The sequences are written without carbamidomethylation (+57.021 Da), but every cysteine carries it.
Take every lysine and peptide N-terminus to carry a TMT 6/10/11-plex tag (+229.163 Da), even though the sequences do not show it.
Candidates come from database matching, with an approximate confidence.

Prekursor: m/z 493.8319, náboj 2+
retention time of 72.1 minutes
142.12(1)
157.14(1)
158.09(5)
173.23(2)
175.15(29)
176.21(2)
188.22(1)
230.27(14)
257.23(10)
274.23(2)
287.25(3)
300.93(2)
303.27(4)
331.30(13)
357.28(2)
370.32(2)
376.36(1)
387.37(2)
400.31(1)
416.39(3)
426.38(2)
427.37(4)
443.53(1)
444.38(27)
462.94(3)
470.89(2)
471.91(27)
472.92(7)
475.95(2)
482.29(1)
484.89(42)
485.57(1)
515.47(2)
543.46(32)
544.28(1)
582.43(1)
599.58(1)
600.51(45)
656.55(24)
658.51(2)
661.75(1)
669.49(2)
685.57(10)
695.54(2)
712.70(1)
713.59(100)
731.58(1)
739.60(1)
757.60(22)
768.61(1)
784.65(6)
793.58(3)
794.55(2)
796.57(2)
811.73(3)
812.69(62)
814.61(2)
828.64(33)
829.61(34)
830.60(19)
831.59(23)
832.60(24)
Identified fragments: y_1 +R 175.15; y_2 +V 274.23; y_6 656.55; b_1 +T 331.30; b_4 +LVG 600.51; b_5 +L 713.59; b_6 +V 812.69; y_1-NH3 158.09; y_2-NH3 257.23; y_3-NH3 370.32; a_1 303.27; a_2 416.39; a_3 515.47; a_5 685.57; a_6 784.65; b_2 or y_4 444.38; y_5 or b_3 543.46; precursor-H2O 2+ 484.89
Assignment: TLVGLVR
Confidence in the match: firm, 99%
Other candidates: nothing close
PTMs: only the fixed ones; Mass error: +0.5 ppm; Explained intensity: 61%; Bond coverage: 4 of 6; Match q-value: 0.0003; Measured neutral mass: 985.649 Da

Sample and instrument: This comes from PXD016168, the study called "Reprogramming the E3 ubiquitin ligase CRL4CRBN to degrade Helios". Sampled organism(s): Homo sapiens. Digestion enzyme: trypsin. These are CID spectra acquired on Orbitrap Fusion Lumos. The fragment scans are low resolution (about ±0.5 m/z).